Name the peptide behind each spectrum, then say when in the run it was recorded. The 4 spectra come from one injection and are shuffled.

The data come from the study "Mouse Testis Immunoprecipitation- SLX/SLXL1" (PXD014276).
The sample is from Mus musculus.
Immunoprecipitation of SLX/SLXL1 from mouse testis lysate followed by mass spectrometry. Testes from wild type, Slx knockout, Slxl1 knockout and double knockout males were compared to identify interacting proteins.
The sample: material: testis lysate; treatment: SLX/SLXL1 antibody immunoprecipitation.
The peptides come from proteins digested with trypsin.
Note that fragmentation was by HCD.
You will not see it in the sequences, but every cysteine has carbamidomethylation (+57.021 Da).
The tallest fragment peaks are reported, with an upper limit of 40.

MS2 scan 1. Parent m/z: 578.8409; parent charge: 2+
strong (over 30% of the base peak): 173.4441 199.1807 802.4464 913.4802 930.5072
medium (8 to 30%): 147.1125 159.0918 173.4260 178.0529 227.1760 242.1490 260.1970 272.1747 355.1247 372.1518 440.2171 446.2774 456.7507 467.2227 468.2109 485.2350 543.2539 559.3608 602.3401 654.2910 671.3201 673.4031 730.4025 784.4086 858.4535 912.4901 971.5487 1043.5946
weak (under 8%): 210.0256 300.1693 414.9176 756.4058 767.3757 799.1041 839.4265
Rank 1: IIQENLWLK
Probability: 0.99
Competing matches: none close
Assignments:
y1 147.11
y2 260.20
y3 446.28
y4 559.36
y5 673.40
y6 802.45
y7 930.51
y8 1043.59
b2 227.18
y7-H2O 912.49
y7-NH3 913.48
y7-H2O++ 456.75
a2 199.18
int(IQ) 242.15
int(LW-CO) 272.17
int(LW) 300.17
int(QEN) 372.15
int(IQEN) 485.24
int(ENLW) 543.25
W immonium 159.09
RT: 101.5 min

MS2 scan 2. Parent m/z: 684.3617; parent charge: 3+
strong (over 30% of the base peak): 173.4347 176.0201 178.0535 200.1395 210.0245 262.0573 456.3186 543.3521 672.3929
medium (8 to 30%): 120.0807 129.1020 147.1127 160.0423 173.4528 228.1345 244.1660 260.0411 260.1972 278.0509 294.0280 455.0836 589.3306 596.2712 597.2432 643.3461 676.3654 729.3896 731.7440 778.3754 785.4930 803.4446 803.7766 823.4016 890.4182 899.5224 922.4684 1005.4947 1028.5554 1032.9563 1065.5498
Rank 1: NILTHEN[Deamidated]VTENLESPVLK
Probability: 0.90
Competing matches: none close
Assignments:
y1 147.11
y2 260.20
y4 456.32
y5 543.35
y6 672.39
y8 899.52
y9 1028.56
b2 228.13
b7 823.40
b8 922.47
y1-H2O 129.10
b9-H2O 1005.49
a2 200.14
RT: 101.2 min

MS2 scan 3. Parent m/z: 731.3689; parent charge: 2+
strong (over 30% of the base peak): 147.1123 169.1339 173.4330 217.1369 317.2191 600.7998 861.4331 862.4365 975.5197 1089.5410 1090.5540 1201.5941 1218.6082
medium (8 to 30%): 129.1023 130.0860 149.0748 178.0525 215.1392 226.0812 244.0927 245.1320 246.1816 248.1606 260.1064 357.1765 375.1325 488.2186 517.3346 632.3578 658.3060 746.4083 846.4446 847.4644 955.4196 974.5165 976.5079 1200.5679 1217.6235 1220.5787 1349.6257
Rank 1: LMQDLDNN[Deamidated]SIAVK
Probability: 0.90
Competing matches: LMQDLDN[Deamidated]NSIAVK (prob. 0.05)
Positional isomers that this scan does not fully resolve.
Assignments for the first candidate:
y1 147.11
y2 246.18
y3 317.22
y5 517.33
y6 632.36
y7 746.41
y8 861.43
y9 974.52
y10 1089.54
b2 245.13
b4 488.22
y1-H2O 129.10
y1-NH3 130.09
y11-NH3 1200.57
a2 217.14
int(QD) 244.09
int(MQ) 260.11
int(QDL) 357.18
int(MQD) 375.13
RT: 89.3 min

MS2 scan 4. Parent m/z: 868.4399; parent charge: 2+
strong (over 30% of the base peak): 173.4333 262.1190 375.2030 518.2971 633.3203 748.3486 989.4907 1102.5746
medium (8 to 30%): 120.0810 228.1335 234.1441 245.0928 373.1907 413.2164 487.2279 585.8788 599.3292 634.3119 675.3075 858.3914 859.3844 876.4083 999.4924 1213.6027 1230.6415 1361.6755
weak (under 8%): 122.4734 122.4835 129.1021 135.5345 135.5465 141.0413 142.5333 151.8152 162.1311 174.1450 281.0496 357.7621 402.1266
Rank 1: FNLMQILQDN[Deamidated]GNLSK
Probability: 0.98
Competing matches: none close
Assignments:
y2 234.14
y5 518.30
y6 633.32
y7 748.35
y8 876.41
y9 989.49
y10 1102.57
y11 1230.64
y12 1361.68
b2 262.12
b3 375.20
y1-H2O 129.10
y8-H2O 858.39
y8-NH3 859.38
y11-NH3 1213.60
b2-NH3 245.09
int(NL) 228.13
int(LMQ) 373.19
int(DN[Deamidated]GN) 402.13
F immonium 120.08
RT: 138.9 min